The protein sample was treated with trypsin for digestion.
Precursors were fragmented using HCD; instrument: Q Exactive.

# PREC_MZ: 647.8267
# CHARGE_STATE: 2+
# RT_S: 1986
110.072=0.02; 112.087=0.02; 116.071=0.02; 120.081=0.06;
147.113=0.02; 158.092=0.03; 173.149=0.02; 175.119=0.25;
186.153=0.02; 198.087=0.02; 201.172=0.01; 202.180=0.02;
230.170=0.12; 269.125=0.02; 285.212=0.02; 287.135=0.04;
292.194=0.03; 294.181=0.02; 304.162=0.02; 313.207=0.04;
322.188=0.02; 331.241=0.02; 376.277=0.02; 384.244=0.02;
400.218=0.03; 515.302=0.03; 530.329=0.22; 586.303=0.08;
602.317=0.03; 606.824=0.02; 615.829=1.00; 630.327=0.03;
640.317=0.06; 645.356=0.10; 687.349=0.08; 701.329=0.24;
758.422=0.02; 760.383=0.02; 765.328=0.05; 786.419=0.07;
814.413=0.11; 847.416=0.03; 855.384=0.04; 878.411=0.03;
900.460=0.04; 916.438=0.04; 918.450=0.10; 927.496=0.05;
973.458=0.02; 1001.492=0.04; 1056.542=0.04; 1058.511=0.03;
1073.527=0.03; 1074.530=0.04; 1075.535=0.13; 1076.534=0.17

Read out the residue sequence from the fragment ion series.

The precursor is at m/z 647.8267, its charge is 2+, and its neutral mass is 1293.639 Da.

Start at 19.018 (water plus a proton) and follow the y series from the C-terminus:
y1 175.119: +156.101 = R
y2 304.162: +129.043 = E
y4 530.329: +226.167 = a mass that would fit L/I + L/I
y5 645.356: +115.027 = D
y6 760.383: +115.027 = D
y7 847.416: +87.033 = S
y8 918.450: +71.034 = A
From the last y ion up to MH+: 376.20 = M(+15.99) with the terminal +229.16

b series from the N-terminal end, starting value H+ (1.007):
b(n) 765.328: +764.321 = an unassigned stretch
b(n) 878.411: +113.083 = L/I
From the last b ion to the whole peptide (MH+ - H2O): 398.22 = an unassigned stretch

Joining the ladders at b 878.411 and y 304.162: 113.08 = L/I

The peptide assignment is [+229.1629]-M[+15.9949]ASDDLLER, for which the calculated mass is 1293.644 Da. Caveat: nothing in these steps tells L from I.

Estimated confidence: 0.99
Labelled peaks:
ion	m/z
p-CH4SO^2	615.83
y1	175.12
b5-CH4SO	701.33
y4	530.33
tag ion	230.17
b6-CH4SO	814.41
y5	645.36
y8	918.45
b4-CH4SO	586.30
b5	765.33
b7-CH4SO	927.50
b8-CH4SO	1056.54
y2-NH3	287.14
b6	878.41
y3-NH3	400.22
y7	847.42
y1-NH3	158.09
y6	760.38
R-NH3 immonium	112.09
b2-CH4SO	384.24
y2	304.16